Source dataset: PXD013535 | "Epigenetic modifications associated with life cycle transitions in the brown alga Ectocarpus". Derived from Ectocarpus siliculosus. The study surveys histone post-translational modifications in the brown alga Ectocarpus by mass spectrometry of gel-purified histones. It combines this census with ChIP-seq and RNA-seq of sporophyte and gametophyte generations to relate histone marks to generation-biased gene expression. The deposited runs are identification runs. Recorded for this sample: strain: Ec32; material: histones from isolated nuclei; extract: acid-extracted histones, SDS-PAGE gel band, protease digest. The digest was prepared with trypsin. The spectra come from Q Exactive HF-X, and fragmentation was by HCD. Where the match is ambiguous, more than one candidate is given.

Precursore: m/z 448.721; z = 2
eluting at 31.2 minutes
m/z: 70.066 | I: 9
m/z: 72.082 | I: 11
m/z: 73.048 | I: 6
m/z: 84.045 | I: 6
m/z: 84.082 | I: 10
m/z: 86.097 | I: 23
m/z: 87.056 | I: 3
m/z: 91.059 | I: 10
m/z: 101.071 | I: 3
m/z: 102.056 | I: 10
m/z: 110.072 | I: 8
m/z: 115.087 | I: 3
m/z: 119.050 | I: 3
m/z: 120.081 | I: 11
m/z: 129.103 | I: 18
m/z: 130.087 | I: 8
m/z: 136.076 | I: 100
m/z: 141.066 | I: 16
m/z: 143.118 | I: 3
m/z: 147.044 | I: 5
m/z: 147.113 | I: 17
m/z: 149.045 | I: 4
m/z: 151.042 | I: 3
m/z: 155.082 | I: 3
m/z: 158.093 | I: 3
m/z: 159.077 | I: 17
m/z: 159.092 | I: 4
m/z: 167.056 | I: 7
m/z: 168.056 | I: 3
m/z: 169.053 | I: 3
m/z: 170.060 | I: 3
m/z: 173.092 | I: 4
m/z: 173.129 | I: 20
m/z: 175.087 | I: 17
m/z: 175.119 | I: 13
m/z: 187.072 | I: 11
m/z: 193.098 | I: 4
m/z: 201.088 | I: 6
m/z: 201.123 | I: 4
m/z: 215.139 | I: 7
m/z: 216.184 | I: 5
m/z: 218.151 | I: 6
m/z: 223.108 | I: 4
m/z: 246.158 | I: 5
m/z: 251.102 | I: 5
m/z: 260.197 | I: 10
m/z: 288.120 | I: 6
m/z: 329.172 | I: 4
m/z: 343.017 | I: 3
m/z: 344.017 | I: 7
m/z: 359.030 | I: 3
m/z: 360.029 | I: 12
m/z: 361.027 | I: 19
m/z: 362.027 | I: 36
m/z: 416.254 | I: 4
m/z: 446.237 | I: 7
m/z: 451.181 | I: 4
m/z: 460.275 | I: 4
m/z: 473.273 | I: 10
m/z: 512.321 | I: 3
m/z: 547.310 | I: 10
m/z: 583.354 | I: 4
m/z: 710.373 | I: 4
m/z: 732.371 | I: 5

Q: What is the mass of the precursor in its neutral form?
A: 895.427 Da, calculated as (m/z − 1.00728) × 2.

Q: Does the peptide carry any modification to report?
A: No modifications to list.

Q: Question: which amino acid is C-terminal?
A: Lysine, written K.

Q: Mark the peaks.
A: 147.113 is y1 +K | 260.197 is y2 +I | 460.275 is y4 +AE | 547.310 is y5 +S | 710.373 is y6 +Y | 187.072 is b2 +AD | 129.103 is y1-18 | 130.087 is y1-17 | 159.077 is a2 | 288.120 is int SAE | 451.181 is int YSAE | 84.045 is E-18 immonium | 84.082 is K-17 immonium | 86.097 is L/I immonium | 102.056 is E immonium | 136.076 is Y immonium

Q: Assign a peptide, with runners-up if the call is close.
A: ADYSAEIK
Estimated confidence: confident
Not ruled out: -

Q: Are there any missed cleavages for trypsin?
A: The peptide contains none.

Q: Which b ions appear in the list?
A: b2.

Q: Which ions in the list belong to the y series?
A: y1, y2, y4, y5 and y6.